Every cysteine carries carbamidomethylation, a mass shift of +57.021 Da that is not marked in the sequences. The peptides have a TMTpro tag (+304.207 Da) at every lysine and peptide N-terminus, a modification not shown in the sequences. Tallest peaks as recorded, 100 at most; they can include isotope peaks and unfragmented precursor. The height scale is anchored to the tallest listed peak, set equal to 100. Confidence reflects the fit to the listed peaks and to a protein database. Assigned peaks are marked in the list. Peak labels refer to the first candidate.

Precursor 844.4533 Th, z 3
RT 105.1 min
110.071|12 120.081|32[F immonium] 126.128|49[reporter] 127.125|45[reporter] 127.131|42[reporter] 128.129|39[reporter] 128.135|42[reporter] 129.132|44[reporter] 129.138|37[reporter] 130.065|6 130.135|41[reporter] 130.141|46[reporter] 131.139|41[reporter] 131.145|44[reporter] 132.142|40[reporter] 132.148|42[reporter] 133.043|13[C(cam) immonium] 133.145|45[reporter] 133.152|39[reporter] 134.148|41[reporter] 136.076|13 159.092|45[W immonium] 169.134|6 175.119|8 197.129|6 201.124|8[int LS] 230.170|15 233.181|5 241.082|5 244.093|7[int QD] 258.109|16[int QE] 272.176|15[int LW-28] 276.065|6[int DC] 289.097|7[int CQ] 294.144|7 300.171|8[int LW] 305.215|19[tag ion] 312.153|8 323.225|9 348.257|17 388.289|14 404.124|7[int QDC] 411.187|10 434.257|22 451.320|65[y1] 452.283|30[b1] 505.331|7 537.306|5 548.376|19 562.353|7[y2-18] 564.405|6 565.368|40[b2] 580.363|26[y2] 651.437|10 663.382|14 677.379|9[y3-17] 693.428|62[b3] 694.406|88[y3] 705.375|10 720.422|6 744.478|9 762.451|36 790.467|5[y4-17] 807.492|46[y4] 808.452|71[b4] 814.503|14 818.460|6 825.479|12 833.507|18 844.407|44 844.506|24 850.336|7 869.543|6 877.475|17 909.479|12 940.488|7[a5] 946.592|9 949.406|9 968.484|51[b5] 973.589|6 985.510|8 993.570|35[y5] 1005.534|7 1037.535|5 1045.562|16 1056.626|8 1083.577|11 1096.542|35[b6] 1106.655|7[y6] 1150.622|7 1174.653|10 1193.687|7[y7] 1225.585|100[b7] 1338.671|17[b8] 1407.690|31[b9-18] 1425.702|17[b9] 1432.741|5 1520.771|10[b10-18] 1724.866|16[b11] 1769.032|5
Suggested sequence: FLQDCQELSLWINEK
ID confidence: very high, 99%
Elemental formula: C102[13C]14H181N23[15N]4O33S; Calculated mass: 2530.3387 Da; Explained intensity: 75%; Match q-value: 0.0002; Protein match: Spectrin beta chain (Sptbn1, A6JQC5); Order taken from the database: none

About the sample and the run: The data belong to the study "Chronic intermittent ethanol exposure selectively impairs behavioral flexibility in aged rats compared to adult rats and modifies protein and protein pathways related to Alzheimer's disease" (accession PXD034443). This one is from Rattus norvegicus. Experimental condition: material: hippocampus; time: young adult (8 weeks old at start); tmt mix: ethanol gavage and water gavage rats; fraction: 7. Digestion enzyme: trypsin. Which instrument? Q Exactive HF.